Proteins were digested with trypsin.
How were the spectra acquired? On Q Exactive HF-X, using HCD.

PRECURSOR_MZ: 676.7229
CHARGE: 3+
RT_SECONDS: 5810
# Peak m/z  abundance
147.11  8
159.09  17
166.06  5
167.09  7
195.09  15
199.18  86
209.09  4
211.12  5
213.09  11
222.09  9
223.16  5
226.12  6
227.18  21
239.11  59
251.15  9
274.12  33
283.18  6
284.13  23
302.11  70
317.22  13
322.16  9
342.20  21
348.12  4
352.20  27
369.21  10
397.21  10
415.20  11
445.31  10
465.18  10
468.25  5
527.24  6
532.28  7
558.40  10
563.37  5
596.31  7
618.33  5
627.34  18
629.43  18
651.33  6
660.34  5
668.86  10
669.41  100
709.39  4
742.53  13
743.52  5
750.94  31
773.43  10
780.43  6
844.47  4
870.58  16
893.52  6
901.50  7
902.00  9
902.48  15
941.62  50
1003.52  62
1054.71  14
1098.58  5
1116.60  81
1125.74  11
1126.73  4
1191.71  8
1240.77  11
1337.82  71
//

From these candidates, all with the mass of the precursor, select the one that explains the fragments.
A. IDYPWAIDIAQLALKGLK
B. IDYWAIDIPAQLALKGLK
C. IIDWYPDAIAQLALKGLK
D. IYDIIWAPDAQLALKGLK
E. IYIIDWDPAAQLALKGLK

Chosen: C (IIDWYPDAIAQLALKGLK).

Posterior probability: 0.99
Peak labels: 147.11 y1, 317.22 y3, 445.31 y4, 558.40 y5, 629.43 y6, 742.53 y7, 870.58 y8, 941.62 y9, 1054.71 y10, 1125.74 y11, 563.37 y11 2+, 1240.77 y12, 1337.82 y13, 669.41 y13 2+, 750.94 y14 2+, 901.50 y16 2+, 227.18 b2, 342.20 b3, 199.18 a2, 213.09 PD internal, 274.12 DW-CO internal, 302.11 DW internal, 397.21 PDAI internal, 415.20 IDW internal, 465.18 DWY internal, 468.25 PDAIA internal, 596.31 PDAIAQ internal, 159.09 immonium W, 902.00 y16 2+ M+1